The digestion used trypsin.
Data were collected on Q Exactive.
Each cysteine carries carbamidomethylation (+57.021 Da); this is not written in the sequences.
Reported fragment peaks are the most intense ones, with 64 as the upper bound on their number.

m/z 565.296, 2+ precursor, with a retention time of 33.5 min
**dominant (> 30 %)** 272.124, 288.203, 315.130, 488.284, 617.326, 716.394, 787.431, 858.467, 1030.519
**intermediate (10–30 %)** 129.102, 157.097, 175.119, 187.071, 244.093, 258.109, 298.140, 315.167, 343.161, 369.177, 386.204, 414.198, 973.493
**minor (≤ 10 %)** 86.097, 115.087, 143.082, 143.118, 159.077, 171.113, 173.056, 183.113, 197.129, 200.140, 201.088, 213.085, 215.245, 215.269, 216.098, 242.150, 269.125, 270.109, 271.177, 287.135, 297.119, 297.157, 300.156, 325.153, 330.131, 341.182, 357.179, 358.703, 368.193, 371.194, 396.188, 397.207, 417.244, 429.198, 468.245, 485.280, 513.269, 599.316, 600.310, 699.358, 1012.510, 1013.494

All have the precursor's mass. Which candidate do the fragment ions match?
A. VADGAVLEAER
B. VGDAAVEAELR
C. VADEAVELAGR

Answer: B, VGDAAVEAELR. Matched ions (b and y): 10 for A, 16 for B and 3 for C.

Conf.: very high, 99%
Labelled peaks: [(86.097, "immonium L/I"), (115.087, "internal AA-CO"), (129.102, "a2"), (143.082, "internal AA"), (143.118, "internal AV-CO"), (157.097, "b2"), (159.077, "internal DA-CO"), (171.113, "internal AV"), (173.056, "internal GD"), (175.119, "y1"), (187.071, "internal DA"), (201.088, "internal EA"), (242.150, "internal AAV"), (244.093, "internal GDA"), (258.109, "internal DAA"), (271.177, "y2-NH3"), (272.124, "b3"), (288.203, "y2"), (300.156, "internal AVE"), (315.130, "internal GDAA"), (315.167, "a4"), (325.153, "b4-H2O"), (330.131, "internal EAE"), (343.161, "b4"), (357.179, "internal DAAV"), (358.703, "y6++"), (371.194, "internal AAVE"), (386.204, "a5"), (396.188, "b5-H2O"), (414.198, "b5"), (417.244, "y3"), (429.198, "internal VEAE"), (488.284, "y4"), (513.269, "b6"), (599.316, "y5-H2O"), (617.326, "y5"), (716.394, "y6"), (787.431, "y7"), (858.467, "y8"), (973.493, "y9"), (1012.510, "y10-H2O"), (1013.494, "y10-NH3"), (1030.519, "y10")]